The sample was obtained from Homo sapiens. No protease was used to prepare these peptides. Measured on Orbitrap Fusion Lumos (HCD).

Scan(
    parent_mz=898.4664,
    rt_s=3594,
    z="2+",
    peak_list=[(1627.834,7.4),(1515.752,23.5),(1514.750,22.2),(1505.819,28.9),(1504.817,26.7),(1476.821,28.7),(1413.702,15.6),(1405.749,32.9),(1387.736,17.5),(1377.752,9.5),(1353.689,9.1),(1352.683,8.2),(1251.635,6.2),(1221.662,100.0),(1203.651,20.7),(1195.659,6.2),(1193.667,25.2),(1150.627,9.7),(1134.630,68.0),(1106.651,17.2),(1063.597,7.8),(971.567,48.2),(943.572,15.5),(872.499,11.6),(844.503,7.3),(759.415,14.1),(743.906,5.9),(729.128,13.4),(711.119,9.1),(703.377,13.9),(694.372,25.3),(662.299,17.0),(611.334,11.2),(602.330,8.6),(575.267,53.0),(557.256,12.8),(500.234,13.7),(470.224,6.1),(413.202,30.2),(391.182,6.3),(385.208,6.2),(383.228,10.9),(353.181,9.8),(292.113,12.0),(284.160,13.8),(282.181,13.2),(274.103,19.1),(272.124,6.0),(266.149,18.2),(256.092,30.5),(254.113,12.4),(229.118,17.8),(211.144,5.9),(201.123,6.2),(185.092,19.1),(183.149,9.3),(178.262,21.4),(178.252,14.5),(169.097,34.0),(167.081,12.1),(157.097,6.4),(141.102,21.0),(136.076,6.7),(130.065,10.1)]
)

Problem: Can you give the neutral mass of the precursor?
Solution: The calculation (m/z − 1.00728) × 2 returns 1794.918 Da.

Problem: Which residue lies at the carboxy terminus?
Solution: That is serine (S).

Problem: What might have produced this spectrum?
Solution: APITGYRIVYSPSVEGS
ID confidence: 99%
Lower-ranked matches: none in contention

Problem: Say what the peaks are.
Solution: 136.076 = immonium Y, 141.102 = a2, 157.097 = internal SP-CO, 167.081 = internal SP-H2O, 169.097 = b2, 183.149 = internal PI-CO, 185.092 = internal SP, 201.123 = internal VE-CO, 211.144 = internal PI, 229.118 = internal VE, 254.113 = internal SPS-H2O, 266.149 = internal PSV-H2O, 272.124 = internal SPS, 274.103 = y3-H2O, 282.181 = b3, 284.160 = internal PSV, 292.113 = y3, 383.228 = b4, 391.182 = y4, 413.202 = internal PSVE, 470.224 = internal PSVEG, 557.256 = y6-H2O, 575.267 = y6, 602.330 = b11-H2O++, 611.334 = b11++, 662.299 = y7, 694.372 = b13-H2O++, 703.377 = b13++, 743.906 = b14-H2O++, 759.415 = b7, 844.503 = a8, 872.499 = b8, 943.572 = a9, 971.567 = b9, 1134.630 = b10, 1193.667 = a11, 1203.651 = b11-H2O, 1221.662 = b11, 1377.752 = a13, 1387.736 = b13-H2O, 1405.749 = b13, 1413.702 = y13, 1476.821 = a14, 1504.817 = b14, 1505.819 = b14 isotope, 1514.750 = y14, 1515.752 = y14 isotope, 1627.834 = y15

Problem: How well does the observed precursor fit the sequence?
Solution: Error +1.7 ppm vs. calculated m/z 898.4649.

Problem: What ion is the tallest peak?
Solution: It is b11 at m/z 1221.662: the first 11 residues (APITGYRIVYS), charge 1+.